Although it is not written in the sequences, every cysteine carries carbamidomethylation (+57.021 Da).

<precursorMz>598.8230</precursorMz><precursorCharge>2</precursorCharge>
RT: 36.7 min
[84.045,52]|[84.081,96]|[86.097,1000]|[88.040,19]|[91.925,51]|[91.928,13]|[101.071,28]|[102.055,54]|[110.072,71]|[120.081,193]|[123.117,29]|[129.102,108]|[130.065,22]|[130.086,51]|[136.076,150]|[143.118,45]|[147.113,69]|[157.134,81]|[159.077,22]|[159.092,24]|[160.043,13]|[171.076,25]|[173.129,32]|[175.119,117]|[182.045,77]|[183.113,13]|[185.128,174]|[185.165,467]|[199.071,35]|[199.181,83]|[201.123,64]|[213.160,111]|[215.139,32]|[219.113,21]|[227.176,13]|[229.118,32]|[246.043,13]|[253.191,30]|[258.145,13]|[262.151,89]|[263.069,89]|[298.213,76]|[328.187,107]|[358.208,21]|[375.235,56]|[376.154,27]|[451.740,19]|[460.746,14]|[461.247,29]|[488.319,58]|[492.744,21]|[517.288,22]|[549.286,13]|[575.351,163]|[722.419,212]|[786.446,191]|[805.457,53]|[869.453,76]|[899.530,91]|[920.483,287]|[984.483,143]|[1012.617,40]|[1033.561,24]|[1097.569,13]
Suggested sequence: VLDM(+15.99)FSLLSR - near certain, 99%
Modifications: oxidation on M4
Elemental formula: C53H89N13O16S
Monoisotopic mass: 1195.6271 Da
Organism: Thermoclostridium stercorarium
Stretches of unproven order: none
Fragment annotation:
86.097 → Imm-L/I
88.040 → Imm-D
120.081 → Imm-F
173.129 → int(SL-28)
175.119 → y1
183.113 → int(SL-18)
185.165 → a2
199.181 → int(LL-28)
201.123 → int(SL)
213.160 → b2
227.176 → int(LL)
229.118 → int(LD)
262.151 → y2
263.069 → int(DM(+15.99))
328.187 → b3
358.208 → y3-17
375.235 → y3
376.154 → int(LDM(+15.99))
460.746 → y8-64(2+)
488.319 → y4
492.744 → y8(2+)
517.288 → y9-64(2+)
549.286 → y9(2+)
575.351 → y5
722.419 → y6
805.457 → y7-64
869.453 → y7
920.483 → y8-64
984.483 → y8
1033.561 → y9-64
1097.569 → y9

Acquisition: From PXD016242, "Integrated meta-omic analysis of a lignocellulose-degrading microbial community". Conditions of this sample: organism: SEM1b microbial consortium (Ruminiclostridium thermocellum, Coprothermobacter proteolyticus, Methanothermobacter thermautotrophicus and others); material: cells from culture; medium: spruce cellulose medium; time: 13 h. Digested with trypsin. The measurements used Q Exactive as the mass spectrometer and HCD for fragmentation.